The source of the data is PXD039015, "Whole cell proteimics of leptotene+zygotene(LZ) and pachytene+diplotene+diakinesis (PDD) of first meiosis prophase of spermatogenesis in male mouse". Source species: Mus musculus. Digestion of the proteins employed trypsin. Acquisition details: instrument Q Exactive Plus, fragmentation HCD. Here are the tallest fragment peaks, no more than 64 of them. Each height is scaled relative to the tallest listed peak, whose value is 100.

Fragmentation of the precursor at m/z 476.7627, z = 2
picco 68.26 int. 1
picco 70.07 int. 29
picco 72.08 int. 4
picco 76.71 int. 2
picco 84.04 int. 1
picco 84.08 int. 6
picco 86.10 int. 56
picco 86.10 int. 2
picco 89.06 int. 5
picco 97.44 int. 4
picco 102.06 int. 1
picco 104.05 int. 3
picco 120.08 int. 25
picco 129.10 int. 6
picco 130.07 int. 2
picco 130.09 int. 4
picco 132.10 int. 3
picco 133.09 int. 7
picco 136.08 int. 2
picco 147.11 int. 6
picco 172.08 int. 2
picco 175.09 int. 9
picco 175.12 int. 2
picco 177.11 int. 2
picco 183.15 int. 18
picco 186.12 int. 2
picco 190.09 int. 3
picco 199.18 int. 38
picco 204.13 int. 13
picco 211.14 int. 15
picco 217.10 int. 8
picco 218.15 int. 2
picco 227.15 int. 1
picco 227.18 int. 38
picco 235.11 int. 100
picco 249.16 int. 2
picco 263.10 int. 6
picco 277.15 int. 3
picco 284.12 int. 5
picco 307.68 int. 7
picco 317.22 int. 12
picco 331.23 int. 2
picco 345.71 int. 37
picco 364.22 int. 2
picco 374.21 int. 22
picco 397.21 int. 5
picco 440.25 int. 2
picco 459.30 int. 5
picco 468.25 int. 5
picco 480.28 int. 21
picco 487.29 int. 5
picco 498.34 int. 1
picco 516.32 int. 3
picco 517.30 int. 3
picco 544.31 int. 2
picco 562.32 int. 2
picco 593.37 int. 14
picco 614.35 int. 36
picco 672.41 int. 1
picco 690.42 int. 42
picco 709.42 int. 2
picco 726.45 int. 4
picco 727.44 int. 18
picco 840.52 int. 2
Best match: DFPLYLGK
Confidence: 99%
Formula: C47H69N9O12
Explained intensity: 65%
Cleavages seen: 6 of 7
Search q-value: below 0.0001
From protein: Mediator of DNA damage checkpoint protein 1 (Mdc1, Q5PSV9)
Location: 46-53
Protein's organism: Mus musculus
Observed mass: 951.511 Da
Peak annotations:
147.11  y1
204.13  y2
317.22  y3
480.28  y4
593.37  y5
690.42  y6
345.71  y6++
263.10  b2
129.10  y1-H2O
130.09  y1-NH3
186.12  y2-H2O
235.11  a2
468.25  precursor-NH3++
183.15  internal PL-CO
211.14  internal PL
249.16  internal LY-CO
277.15  internal LY
374.21  internal PLY
487.29  internal PLYL
544.31  internal PLYLG
70.07  immonium P
84.08  immonium K-NH3
86.10  immonium L/I
120.08  immonium F
136.08  immonium Y